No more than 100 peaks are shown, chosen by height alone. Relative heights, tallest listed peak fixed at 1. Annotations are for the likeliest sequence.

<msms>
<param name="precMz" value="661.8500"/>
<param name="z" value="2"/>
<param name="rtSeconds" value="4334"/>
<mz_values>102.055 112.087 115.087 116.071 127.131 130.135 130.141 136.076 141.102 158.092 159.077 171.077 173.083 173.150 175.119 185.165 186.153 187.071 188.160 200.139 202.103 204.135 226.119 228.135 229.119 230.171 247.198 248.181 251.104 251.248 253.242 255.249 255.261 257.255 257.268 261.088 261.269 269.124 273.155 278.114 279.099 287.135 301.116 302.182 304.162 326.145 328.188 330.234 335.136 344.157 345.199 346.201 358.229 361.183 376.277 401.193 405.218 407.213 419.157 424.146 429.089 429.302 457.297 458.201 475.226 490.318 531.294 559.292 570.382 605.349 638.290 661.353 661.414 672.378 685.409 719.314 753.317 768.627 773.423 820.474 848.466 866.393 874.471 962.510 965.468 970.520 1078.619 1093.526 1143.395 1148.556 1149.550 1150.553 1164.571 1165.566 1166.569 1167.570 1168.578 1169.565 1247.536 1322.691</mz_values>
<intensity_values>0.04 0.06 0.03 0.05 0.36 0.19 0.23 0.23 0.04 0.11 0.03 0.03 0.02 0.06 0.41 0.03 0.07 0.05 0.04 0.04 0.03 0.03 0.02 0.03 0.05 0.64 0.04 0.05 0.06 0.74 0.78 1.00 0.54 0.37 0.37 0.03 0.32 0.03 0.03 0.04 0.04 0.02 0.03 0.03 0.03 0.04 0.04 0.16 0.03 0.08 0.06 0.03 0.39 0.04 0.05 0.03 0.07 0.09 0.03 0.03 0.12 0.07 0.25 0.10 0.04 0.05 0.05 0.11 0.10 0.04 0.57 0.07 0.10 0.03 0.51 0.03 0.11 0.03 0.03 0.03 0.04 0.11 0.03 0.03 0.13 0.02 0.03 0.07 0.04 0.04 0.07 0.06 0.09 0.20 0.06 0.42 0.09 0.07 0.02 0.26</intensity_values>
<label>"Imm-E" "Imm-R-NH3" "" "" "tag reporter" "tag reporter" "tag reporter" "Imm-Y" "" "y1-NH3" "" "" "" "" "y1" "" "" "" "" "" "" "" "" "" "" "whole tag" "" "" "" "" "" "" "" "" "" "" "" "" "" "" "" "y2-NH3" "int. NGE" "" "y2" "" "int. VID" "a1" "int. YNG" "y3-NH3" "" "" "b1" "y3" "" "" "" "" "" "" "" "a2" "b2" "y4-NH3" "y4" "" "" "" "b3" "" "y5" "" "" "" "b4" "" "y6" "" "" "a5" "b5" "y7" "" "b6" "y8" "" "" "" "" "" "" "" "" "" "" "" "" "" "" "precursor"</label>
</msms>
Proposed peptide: (+229.16)-QVIDYNGER
How sure: 0.99
Other contenders: none found
Chemical formula: C54[13C]4H92N15[15N]O19 | Precursor mass error: +1.9 ppm

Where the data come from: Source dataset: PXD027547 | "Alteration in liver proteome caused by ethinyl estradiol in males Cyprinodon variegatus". The specimen is from Cyprinodon variegatus. Conditions of this sample: run type: fraction series; material: liver; sex: male; TMT mix: 5 ethinyl estradiol 100 ng/L pools and 5 solvent control (DMSO) pools; time: 7 days exposure. Peptides were produced with trypsin as the protease. Note that the instrument was LTQ Orbitrap Elite.